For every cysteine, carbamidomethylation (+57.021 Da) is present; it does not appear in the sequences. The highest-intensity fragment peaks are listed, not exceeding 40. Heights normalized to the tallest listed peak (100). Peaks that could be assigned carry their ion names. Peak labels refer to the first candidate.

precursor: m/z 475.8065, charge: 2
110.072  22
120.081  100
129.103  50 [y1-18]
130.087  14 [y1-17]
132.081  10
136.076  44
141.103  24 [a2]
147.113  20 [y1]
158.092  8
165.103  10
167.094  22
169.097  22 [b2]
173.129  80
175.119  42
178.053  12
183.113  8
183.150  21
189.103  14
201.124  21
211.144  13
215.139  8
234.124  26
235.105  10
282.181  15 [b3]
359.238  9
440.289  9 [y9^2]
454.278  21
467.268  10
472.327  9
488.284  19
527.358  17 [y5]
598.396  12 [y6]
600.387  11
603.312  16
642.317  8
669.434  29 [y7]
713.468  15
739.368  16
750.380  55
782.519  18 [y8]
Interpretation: APLAAPALVK
Posterior probability: 99%
Calculated mass: 949.5961 Da
Precursor mass error: +2.5 ppm
Explained intensity: 26%
Protein: Uncharacterized protein (GEV33_010056, A0A8J6LB46)
Organism: Tenebrio molitor

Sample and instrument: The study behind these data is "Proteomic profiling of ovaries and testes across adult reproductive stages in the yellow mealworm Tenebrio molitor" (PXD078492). Sampled organism(s): Tenebrio molitor. Digestion of the proteins employed trypsin. Spectra were recorded on Q Exactive HF using HCD fragmentation.